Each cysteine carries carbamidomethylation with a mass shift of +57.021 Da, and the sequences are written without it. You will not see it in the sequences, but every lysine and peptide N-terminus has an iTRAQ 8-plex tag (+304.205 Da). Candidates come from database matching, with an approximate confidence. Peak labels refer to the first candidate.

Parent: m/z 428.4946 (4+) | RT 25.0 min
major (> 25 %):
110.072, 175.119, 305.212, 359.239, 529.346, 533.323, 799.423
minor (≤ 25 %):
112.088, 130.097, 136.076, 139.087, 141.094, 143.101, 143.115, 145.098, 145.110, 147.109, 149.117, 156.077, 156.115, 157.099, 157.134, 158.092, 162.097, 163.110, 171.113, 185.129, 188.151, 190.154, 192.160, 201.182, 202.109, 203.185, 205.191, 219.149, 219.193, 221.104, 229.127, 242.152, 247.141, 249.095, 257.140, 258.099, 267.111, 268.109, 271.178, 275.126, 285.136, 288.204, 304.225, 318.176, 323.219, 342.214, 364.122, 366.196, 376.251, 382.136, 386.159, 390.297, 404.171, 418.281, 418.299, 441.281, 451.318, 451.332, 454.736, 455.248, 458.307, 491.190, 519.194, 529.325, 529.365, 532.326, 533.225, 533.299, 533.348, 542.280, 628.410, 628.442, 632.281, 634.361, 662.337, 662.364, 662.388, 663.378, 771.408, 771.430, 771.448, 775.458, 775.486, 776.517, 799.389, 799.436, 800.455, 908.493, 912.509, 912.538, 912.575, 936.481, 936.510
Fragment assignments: y(1) = 175.12 | y(2) = 288.20 | y(3) = 359.24 | y(4) = 458.31 | y(5) = 529.35 | y(6) = 628.41 | y(7) = 775.49 | y(8) = 912.54 | b(1) = 418.30 | b(2) = 533.32 | b(3) = 662.36 | b(4) = 799.42 | b(5) = 936.48 | b(6)++ = 542.28 | y(1)-NH3 = 158.09 | y(2)-NH3 = 271.18 | y(3)-NH3 = 342.21 | y(4)-NH3 = 441.28 | a(1) = 390.30 | a(4) = 771.43 | a(5) = 908.49 | AL-CO internal = 157.13 | VA internal = 171.11 | AL internal = 185.13 | FV-CO internal = 219.15 | AVA internal = 242.15 | FV internal = 247.14 | HF-CO internal = 257.14 | HH internal = 275.13 | HF internal = 285.14 | DEH-H2O internal = 364.12 | DEH internal = 382.14 | DEHH internal = 519.19 | immonium H = 110.07 | immonium R-NH3 = 112.09 | cleaved tag = 305.21
Proposed peptide: IDEHHFVAVALR
ID confidence: 99%
PTMs: only the fixed ones | Chemical formula: C71[13C]7H123N22[15N]O20 | Theoretical neutral mass: 1709.9520 Da | Intensity explained: 67% | Bonds covered: 11 of 11 | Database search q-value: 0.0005 | Protein match: L-aminoadipate-semialdehyde dehydrogenase-phosphopantetheinyl transferase (AASDHPPT, A0ABI7XSC1) | Stretches of unproven order: none

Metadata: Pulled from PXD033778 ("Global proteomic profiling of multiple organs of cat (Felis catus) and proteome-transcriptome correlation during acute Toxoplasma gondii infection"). This sample is of Felis catus origin. Recorded for this sample: time: 7 days post-infection. The proteins had been digested by trypsin. Instrument used: TripleTOF 5600.